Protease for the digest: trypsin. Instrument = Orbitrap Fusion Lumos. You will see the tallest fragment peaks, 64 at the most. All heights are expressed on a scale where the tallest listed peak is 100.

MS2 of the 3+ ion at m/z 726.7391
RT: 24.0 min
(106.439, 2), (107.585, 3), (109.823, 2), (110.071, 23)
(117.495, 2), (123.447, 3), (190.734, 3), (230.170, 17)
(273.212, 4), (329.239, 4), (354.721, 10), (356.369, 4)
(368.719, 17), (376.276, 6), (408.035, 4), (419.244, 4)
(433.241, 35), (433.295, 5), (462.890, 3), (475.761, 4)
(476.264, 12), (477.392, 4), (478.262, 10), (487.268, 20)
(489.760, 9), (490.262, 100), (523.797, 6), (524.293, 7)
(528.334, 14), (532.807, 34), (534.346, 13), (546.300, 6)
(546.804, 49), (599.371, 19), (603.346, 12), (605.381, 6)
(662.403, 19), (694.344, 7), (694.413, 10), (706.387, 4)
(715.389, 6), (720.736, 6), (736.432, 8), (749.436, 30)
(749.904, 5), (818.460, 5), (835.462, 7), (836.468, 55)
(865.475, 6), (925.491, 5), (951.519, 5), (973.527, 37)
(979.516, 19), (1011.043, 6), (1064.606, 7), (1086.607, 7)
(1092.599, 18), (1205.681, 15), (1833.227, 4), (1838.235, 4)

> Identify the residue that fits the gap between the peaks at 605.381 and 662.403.
The spacing of 57.022 matches glycine (G), whose residue mass is 57.021.

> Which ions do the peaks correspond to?
- y1 +K[TMT6plex], 376.276
- y2 +G, 433.295
- y3 +T, 534.346
- y4 +A, 605.381
- y5 +G, 662.403
- y6 +S, 749.436
- y7 +S, 836.468
- y8 +H, 973.527
- y8++, 487.268
- y9 +I, 1086.607
- y16++, 925.491
- b1 +[TMT6plex]-V, 329.239
- b3 +AQ, 528.334
- b4 +A, 599.371
- b5 +H, 736.432
- b5++, 368.719
- b6 +E, 865.475
- b6++, 433.241
- b7 +N, 979.516
- b7++, 490.262
- b8 +I, 1092.599
- b8++, 546.804
- b9 +I, 1205.681
- b9++, 603.346
- b11++ +HS, 715.389
- y7-H2O, 818.460
- y8-H2O++, 478.262
- b11-H2O++, 706.387
- b12-H2O++, 749.904
- a7, 951.519
- a8, 1064.606
- precursor-H2O+++, 720.736
- Imm-H, 110.071
- cleaved tag, 230.170

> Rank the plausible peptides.
[TMT6plex]-VAQAHENIIHSSGATGK[TMT6plex]
ID confidence: 99%